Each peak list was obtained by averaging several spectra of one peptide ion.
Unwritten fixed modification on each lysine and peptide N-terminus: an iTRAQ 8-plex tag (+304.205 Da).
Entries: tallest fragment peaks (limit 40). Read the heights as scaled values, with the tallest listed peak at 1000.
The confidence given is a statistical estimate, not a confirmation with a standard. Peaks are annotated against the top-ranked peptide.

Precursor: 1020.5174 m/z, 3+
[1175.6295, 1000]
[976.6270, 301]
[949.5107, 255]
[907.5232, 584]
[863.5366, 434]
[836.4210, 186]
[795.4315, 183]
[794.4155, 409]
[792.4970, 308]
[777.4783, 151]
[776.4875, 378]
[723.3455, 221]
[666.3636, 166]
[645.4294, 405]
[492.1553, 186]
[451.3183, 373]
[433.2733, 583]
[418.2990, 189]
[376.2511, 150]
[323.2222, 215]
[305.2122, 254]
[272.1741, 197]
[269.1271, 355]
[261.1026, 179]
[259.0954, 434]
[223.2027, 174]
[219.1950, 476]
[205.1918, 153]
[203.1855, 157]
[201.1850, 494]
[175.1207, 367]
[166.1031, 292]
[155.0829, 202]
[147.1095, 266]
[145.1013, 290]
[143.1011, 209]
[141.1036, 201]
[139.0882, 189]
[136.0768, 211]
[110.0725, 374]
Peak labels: y1 +R at 175.1207; y5 at 666.3636; y7 +GA at 794.4155; y11 at 1175.6295; b1 +Q at 433.2733; b3 +VL at 645.4294; b4 +F at 792.4970; b5 +A at 863.5366; b6 +L at 976.6270; internal PGN at 269.1271; imm Y at 136.0768; tag ion at 305.2122; y7 isotope at 795.4315
Best hit: QVLFALSSDDGDQGFPGNLGATVQYR, 0.90
Mods: only the fixed ones
Theoretical neutral mass: 3058.5303 Da
Bonds covered: 9 of 25
Protein: Aldose 1-epimerase (galM, P0A9C3)
Protein's organism: Escherichia coli
Stretches of unproven order: V2-L3, S7-F15, P16-L19, G20-A21, T22-Y25

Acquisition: Material from Escherichia coli was analysed. Fragmentation by HCD.